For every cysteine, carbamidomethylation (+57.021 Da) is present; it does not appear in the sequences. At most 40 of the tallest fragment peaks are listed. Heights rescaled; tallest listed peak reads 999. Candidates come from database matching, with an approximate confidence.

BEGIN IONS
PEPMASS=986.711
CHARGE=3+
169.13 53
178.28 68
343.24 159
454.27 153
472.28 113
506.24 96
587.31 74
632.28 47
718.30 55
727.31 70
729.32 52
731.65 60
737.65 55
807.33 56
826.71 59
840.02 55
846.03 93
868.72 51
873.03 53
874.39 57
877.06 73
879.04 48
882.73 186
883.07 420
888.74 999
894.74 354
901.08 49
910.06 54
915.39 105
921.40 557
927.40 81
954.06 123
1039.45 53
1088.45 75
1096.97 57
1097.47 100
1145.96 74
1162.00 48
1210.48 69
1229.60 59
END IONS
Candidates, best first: no reliable match
Neutral mass: 2957.111 Da

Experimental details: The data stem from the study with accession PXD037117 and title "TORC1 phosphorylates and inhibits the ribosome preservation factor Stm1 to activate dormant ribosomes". The study covers Saccharomyces cerevisiae and Homo sapiens. Sample details: extract: phosphopeptides (Fe(III)-IMAC enrichment). What were the spectra measured on? Orbitrap Fusion Lumos.